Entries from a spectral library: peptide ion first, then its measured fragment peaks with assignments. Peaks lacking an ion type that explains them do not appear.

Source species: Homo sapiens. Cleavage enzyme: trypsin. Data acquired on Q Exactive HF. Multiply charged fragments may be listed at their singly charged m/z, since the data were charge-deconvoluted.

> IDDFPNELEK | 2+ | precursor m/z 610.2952
147.113 30 y1+
201.123 40 a2+
229.117 24 b2+
344.144 48 b3+
389.239 15 y3+
500.265 7 y4-H2O+
712.347 8 y6-NH3+
729.377 100 y6+
876.448 29 y7+
991.474 29 y8+
1106.503 24 y9+
Estimated probability: 99%

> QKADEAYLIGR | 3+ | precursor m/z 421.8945
158.092 14 y1-NH3+
173.092 3 EA-CO internal
175.119 53 y1+
187.071 5 AD internal
199.180 12 LI-CO internal
201.087 4 EA internal
215.115 18 y2-NH3+
227.175 4 LI internal
232.140 37 y2+
239.150 5 b2-H2O+
240.134 10 b2-NH3+
249.159 12 YL-CO internal
277.154 4 YL internal
311.170 11 b3-NH3+
316.114 5 ADE internal
328.196 14 b3+
345.224 100 y3+
387.151 5 ADEA internal
425.214 6 b4-H2O+
426.197 10 b4-NH3+
441.281 3 y4-NH3+
458.308 93 y4+
554.256 4 b5-H2O+
621.371 37 y5+
625.294 18 b6-H2O+
626.281 12 b6-NH3+
643.304 6 b6+
788.355 8 b7-H2O+
789.346 5 b7-NH3+
806.363 5 b7+
Estimated probability: 99%

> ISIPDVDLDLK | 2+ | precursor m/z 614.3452
147.113 7 y1+
173.128 13 a2+
183.113 10 b2-H2O+
185.092 4 PD-CO internal
201.123 23 b2+
213.087 14 PD internal
215.102 1 DV internal
229.118 3 DL internal
242.186 2 y2-H2O+
260.197 23 y2+
296.197 9 b3-H2O+
312.155 8 PDV internal
326.171 1 IPD internal
330.129 2 DVD internal
344.144 7 DLD internal
375.224 8 y3+
427.182 21 PDVD internal
443.213 5 DVDL internal
457.228 2 DLDL internal
488.309 13 y4+
540.267 9 PDVDL internal
603.334 10 y5+
655.293 40 PDVDLD internal
702.404 18 y6+
740.384 3 b7+
817.430 17 y7+
896.468 3 y8-H2O+
914.483 100 y8+
1027.568 3 y9+
1114.597 4 y10+
Estimated probability: 99%